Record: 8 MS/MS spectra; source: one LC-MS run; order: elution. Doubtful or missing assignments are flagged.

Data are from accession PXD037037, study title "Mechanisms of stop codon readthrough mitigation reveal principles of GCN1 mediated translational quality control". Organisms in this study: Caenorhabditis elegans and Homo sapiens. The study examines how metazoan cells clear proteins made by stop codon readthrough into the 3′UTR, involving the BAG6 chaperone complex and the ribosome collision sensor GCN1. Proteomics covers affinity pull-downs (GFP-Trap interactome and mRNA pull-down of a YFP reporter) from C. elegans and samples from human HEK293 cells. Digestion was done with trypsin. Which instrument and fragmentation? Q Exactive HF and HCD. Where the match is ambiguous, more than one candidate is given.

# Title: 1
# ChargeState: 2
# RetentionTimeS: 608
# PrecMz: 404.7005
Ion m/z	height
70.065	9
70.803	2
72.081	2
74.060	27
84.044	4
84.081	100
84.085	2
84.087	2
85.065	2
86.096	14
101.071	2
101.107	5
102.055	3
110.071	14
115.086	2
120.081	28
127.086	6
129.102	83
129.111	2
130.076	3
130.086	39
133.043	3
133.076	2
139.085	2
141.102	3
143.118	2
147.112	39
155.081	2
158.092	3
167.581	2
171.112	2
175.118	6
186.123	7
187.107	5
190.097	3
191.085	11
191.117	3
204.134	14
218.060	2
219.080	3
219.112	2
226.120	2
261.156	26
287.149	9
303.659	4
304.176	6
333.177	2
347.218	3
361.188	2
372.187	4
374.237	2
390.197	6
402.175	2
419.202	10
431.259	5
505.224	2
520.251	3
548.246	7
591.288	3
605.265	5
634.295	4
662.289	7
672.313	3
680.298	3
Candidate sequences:
#1 FRDEGGK, 98%
Precursor mass error: -1.3 ppm; Termini: one end was not made by the enzyme
Fragment matches: y1 147.112, y2 204.134, y3 261.156, y4 390.197, y5 505.224, b2 304.176, b3 419.202, b4 548.246, b5 605.265, b6 662.289, y1-H2O 129.102, y1-NH3 130.086, y2-H2O 186.123, y2-NH3 187.107, y4-H2O 372.187, b2-NH3 287.149, b3-NH3 402.175, a4 520.251, a6 634.295, immonium E-H2O 84.044, immonium K-NH3 84.081, immonium K 101.107, immonium E 102.055, immonium F 120.081, immonium R 129.111

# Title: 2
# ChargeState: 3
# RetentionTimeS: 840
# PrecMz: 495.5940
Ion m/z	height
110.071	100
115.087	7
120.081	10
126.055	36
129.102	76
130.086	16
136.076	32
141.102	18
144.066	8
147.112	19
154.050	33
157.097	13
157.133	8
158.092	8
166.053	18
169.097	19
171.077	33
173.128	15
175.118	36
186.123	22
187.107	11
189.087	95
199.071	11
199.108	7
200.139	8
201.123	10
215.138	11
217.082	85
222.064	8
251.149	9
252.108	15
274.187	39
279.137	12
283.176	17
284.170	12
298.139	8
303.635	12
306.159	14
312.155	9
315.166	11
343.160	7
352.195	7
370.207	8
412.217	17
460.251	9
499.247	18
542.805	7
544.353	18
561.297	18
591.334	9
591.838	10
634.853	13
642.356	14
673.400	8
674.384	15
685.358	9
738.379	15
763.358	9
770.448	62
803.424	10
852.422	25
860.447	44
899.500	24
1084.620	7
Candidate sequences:
#1 SESPK(cam)EPEQLRK, 75%
Fragment matches: y1 147.112, y4 544.353, y5 673.400, y6 770.448, y7 899.500, y8 1084.620, y8(2+) 542.805, y9(2+) 591.334, y10(2+) 634.853, b2 217.082, y1-H2O 129.102, y1-NH3 130.086, y3-NH3(2+) 200.139, b2-H2O 199.071, a2 189.087, internal SPK(cam)-H2O 352.195, internal SPK(cam) 370.207, internal PK(cam)E 412.217, internal ESPK(cam) 499.247, y9(2+) M+1 591.838

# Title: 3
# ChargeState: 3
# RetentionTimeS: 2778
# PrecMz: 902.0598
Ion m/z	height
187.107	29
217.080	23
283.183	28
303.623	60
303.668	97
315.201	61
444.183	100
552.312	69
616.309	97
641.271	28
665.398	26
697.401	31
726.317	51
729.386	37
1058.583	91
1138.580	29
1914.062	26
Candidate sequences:
#1 GRDDPGQQETDSSEDEDIIGPM(ox)PAK as its M+1 isotope, 60%
Fragment matches: y3 315.201, y6 616.309, y7 729.386, b4 444.183, b7 726.317, y6-CH4SO 552.312, y7-CH4SO 665.398

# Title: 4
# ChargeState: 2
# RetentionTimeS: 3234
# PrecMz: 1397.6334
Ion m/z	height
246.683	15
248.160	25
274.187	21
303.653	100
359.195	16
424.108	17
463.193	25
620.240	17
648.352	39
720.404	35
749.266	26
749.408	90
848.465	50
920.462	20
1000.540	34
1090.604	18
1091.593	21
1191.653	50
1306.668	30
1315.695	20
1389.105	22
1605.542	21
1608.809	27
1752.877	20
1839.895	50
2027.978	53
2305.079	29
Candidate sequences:
#1 SC(cam)SGVEFSTSGSSNTDTGK(cam)VTGTLETK, 40%
Fragment matches: y2 248.160, y6 648.352, y7 749.408, y8 848.465, y10 1090.604, y11 1191.653, y12 1306.668, y15 1608.809, y17 1752.877, y18 1839.895, y18(2+) 920.462, y20 2027.978, b6 620.240, y3-H2O 359.195, precursor-NH3(2+) 1389.105

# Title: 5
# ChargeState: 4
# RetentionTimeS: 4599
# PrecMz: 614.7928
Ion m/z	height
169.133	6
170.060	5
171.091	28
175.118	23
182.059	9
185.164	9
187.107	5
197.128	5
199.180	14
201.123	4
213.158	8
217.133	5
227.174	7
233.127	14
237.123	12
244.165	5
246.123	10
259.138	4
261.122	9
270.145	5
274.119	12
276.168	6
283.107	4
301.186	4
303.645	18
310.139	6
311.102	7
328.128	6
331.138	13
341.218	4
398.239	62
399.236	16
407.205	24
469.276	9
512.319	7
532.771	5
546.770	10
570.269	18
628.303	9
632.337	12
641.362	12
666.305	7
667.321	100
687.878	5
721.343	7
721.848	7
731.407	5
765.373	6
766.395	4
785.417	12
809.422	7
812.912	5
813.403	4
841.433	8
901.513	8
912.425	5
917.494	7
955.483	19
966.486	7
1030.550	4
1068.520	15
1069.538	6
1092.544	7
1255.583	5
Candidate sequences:
#1 RLEIEAENHYWLSM(ox)PYMTR as its M+1 isotope, 99%
Fragment matches: y1 175.118, y2 276.168, y3 407.205, y4 570.269, y5 667.321, b3 399.236, b4 512.319, b5 641.362, b7 841.433, b8 955.483, b9 1092.544, b9(2+) 546.770, b10 1255.583, b10(2+) 628.303, b11(2+) 721.343, y2-NH3 259.138, b11(2+) M+1 721.848

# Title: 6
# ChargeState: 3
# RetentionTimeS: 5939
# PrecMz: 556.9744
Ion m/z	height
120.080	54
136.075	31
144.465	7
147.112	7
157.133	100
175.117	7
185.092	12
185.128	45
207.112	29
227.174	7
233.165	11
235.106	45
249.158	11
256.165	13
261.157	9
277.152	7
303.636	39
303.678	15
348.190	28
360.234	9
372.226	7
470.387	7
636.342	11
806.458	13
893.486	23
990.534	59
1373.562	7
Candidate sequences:
#1 AIAYLFPSGLFEK(cam)R, 75%
Fragment matches: y1 175.117, y2 360.234, y4 636.342, y6 806.458, y7 893.486, y8 990.534, b2 185.128, b3 256.165, a2 157.133, internal PS 185.092, internal AY-CO 207.112, internal LF-CO 233.165, internal AY 235.106, internal YL-CO 249.158, internal LF 261.157, internal YL 277.152, internal IAY 348.190, immonium F 120.080, immonium Y 136.075

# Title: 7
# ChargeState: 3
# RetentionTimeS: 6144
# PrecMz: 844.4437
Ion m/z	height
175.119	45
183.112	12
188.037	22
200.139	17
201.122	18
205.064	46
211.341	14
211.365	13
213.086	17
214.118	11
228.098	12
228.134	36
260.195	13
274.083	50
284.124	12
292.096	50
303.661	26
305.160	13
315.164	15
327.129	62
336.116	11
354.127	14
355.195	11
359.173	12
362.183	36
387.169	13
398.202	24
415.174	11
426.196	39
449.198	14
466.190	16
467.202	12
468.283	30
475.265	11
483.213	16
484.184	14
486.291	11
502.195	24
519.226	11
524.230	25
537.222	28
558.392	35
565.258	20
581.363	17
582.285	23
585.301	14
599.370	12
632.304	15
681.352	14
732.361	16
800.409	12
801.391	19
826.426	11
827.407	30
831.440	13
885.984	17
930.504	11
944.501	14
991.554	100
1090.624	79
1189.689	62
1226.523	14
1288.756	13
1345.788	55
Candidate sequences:
#1 GM(ox)SLNLEPDNVGVVVFGNDK(cam)LIK, 70%
Fragment matches: y2 260.195, y4 558.392, y8 991.554, y9 1090.624, y10 1189.689, y11 1288.756, y12 1345.788, y16(2+) 885.984, b2 205.064, b3 292.096, b5 519.226, b6 632.304, b3-CH4SO 228.098, b3-H2O 274.083, b4-H2O 387.169, b5-NH3 502.195, b12-NH3 1226.523, internal SLN 315.164, internal PDN 327.129, internal PDNV 426.196, internal PDNVGV 582.285

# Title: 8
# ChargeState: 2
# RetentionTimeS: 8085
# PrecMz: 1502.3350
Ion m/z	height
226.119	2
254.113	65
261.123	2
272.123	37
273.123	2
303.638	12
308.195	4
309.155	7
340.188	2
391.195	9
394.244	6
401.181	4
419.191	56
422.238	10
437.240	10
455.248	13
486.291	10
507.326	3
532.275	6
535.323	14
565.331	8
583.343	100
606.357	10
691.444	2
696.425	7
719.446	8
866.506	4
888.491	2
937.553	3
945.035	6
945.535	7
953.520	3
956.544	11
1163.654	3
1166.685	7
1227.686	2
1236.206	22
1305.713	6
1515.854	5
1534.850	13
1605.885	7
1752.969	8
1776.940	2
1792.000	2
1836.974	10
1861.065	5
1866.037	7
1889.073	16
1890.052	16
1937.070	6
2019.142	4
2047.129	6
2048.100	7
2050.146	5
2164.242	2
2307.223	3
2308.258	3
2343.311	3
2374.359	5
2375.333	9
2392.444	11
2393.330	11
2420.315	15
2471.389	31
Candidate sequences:
#1 (carb)-TQFLPPNLLALFAPRDPIPYLPPLEK, 80%
Fragment matches: y4 486.291, y5 583.343, y6 696.425, y8 956.544, y10 1166.685, y13 1534.850, y14 1605.885, y15 1752.969, y16 1866.037, y17 1937.070, y18 2050.146, y21 2374.359, y22 2471.389, y22(2+) 1236.206, b2 273.123, b18 2048.100, b20 2308.258, y5-H2O 565.331, y22-NH3(2+) 1227.686, internal LPP 308.195, internal PPN 309.155, internal PLE 340.188, internal LPPN 422.238, internal PPLE 437.240, internal PPNLL 535.323, internal PPNLLA 606.357